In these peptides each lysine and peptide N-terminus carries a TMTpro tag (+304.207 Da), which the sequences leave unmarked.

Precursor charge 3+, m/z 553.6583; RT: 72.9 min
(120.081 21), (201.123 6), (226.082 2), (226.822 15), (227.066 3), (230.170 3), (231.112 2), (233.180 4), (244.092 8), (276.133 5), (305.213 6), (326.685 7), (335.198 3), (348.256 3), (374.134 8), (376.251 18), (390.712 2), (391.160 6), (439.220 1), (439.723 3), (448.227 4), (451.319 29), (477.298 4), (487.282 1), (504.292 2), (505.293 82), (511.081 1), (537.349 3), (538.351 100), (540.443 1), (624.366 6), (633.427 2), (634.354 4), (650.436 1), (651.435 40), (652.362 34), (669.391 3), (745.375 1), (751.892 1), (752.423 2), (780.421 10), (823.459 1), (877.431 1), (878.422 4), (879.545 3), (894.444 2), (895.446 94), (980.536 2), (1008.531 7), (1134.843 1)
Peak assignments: 120.081 = imm F, 201.123 = internal IS, 244.092 = internal QD, 276.133 = internal FQ, 305.213 = intact tag, 348.256 = a1, 376.251 = b1, 391.160 = internal FQD, 451.319 = y1, 477.298 = a2, 487.282 = b2-H2O, 505.293 = b2, 538.351 = y2, 624.366 = a3, 633.427 = y3-H2O, 634.354 = b3-H2O, 651.435 = y3, 652.362 = b3, 752.423 = a4, 780.421 = b4, 877.431 = b5-H2O, 878.422 = b5-NH3, 879.545 = y5, 895.446 = b5, 980.536 = a6, 1008.531 = b6
Call: AEFQDIISK
Match probability: 99%
Intensity explained: 87%
Bonds covered: 8 of 8
From protein: Flagellar hook protein FlgE (flgE, Q6MHY9)
Observed mass: 1657.953 Da
Stretches of unproven order: none

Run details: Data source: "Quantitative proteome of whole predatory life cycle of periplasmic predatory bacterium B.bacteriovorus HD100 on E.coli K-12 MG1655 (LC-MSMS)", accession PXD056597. organism=Bdellovibrio bacteriovorus HD100. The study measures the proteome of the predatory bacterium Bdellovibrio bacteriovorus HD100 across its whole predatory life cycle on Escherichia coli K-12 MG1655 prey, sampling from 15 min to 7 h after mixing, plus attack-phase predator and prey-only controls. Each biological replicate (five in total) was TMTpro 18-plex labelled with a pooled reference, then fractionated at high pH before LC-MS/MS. Conditions of this sample: strain: HD100 and K-12 MG1655; material: cell pellet; genotype: wild type; medium: Ca/HEPES buffer. Digested with trypsin. Instrument: Orbitrap Fusion Lumos.